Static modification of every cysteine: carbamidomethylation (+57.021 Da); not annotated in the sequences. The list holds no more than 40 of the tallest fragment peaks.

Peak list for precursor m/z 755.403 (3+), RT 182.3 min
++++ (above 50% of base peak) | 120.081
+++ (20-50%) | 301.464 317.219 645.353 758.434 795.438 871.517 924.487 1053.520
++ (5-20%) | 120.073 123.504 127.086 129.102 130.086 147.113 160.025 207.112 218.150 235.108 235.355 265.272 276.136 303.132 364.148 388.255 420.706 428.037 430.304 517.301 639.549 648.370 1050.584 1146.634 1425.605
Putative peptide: AAISNTITSCVFQLLQEAGIK 90%
Modified residues: only the fixed ones; Chemical formula: C99H166N26O32S; Monoisotopic mass: 2263.1882 Da; Backbone bonds with an ion: 8 of 20; Order taken from the database: A1-V11, F12-Q13, G19-I20
Marked peaks: y1 = 147.11 | y3 = 317.22 | y4 = 388.26 | y5 = 517.30 | y6 = 645.35 | y7 = 758.43 | y8 = 871.52 | y10 = 1146.63 | y1-H2O = 129.10 | y1-NH3 = 130.09 | internal-FQ = 276.14 | immonium F = 120.08

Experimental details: This one is from Sus scrofa domesticus. The proteins had been digested by trypsin. The instrument in this experiment was Q Exactive HF; ions were fragmented by HCD.